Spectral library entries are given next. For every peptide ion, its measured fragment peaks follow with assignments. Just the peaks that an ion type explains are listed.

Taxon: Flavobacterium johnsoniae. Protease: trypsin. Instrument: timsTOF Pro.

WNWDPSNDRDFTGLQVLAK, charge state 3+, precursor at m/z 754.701
284.102 (1377) b(2)-NH3
301.127 (1821) b(2)
470.176 (1102) b(3)-NH3
558.364 (232) y(5)
584.223 (256) b(4)-H2O
585.209 (2050) b(4)-NH3
602.237 (1617) b(4)
624.360 (354) y(11)++
681.875 (267) y(12)++
748.690 (381) p-H2O+++
782.413 (464) y(14)++
829.507 (236) y(8)
888.452 (2333) y(16)++
908.385 (220) b(15)-NH3++
1660.861 (6577) y(15)
1775.896 (4673) y(16)
1943.960 (645) y(17)-H2O
1961.960 (6353) y(17)
2076.001 (1825) y(18)
2262.093 (10000) p
P(correct): 99%

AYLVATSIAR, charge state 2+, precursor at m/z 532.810
207.111 (1014) a(2)
235.107 (1095) b(2)
348.190 (1409) b(3)
446.267 (676) y(4)
447.261 (246) b(4)
529.305 (137) y(5)-H2O
530.295 (463) y(5)-NH3
547.320 (3499) y(5)
600.346 (668) y(6)-H2O
618.356 (10000) y(6)
699.411 (177) y(7)-H2O
717.430 (6440) y(7)
830.511 (2600) y(8)
P(correct): 99%

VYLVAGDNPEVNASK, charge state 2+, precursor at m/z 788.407
235.144 (1420) a(2)
263.140 (4260) b(2)
376.223 (9390) b(3)
419.222 (1342) y(4)
546.325 (1992) b(5)
744.388 (4595) y(7)
858.431 (3274) y(8)
1030.478 (4221) y(10)
1101.515 (10000) y(11)
1200.575 (1874) y(12)
1201.584 (2091) y(12) M+1
P(correct): 99%

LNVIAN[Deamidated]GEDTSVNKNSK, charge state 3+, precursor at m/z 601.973
228.134 (1163) b(2)
327.199 (1261) b(3)
399.226 (341) VIAN[Deamidated] internal
417.124 (439) N[Deamidated]GED internal
590.326 (355) y(5)
647.299 (2605) y(12)++
647.804 (2842) y(12)++ M+1
673.818 (641) y(13)-H2O++
674.311 (947) y(13)-NH3++
689.397 (404) y(6)
730.839 (439) y(14)-NH3++
739.355 (2576) y(14)++
776.418 (453) y(7)
788.894 (2152) y(15)++
1121.554 (418) y(10)
1178.563 (3210) y(11)
1293.594 (668) y(12)
1364.626 (10000) y(13)
P(correct): 99%